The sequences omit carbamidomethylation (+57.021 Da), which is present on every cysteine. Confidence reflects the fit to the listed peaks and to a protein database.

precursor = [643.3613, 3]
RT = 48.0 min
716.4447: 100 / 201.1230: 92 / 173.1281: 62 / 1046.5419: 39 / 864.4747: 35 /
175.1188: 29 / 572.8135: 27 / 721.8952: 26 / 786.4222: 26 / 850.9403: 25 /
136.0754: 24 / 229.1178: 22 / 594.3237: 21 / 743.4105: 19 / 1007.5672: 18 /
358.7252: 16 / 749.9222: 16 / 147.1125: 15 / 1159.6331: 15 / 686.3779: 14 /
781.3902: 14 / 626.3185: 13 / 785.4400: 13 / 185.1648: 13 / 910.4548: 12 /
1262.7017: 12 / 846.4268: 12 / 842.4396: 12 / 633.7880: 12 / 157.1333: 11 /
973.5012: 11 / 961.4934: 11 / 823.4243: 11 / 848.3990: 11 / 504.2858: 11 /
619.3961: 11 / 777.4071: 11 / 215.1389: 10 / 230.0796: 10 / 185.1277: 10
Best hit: SLSAAHVDTTTKPAIIFR
Conf.: fairly confident, 90%
Modified residues: none; Elemental formula: C86H142N24O26; Explained intensity: 48%; Cleavages seen: 8 of 17; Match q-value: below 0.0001; Neutral mass: 1927.062 Da; Order not shown by the fragments: S1-L2, S3-A4, H6-V7, T9-K12, A14-F17
Annotated peaks:
- y1, 175.1188
- y5, 619.3961
- y6, 716.4447
- y6²⁺, 358.7252
- y11, 1262.7017
- y13²⁺, 749.9222
- y14²⁺, 785.4400
- y16²⁺, 864.4747
- b2, 201.1230
- b8, 781.3902
- a2, 173.1281
- internal AI-CO, 157.1333
- internal AI, 185.1277

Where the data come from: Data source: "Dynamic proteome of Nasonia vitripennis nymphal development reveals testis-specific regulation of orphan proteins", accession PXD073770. Species sampled: Nasonia vitripennis. The proteins underwent trypsin digestion. Data were collected on Q Exactive HF.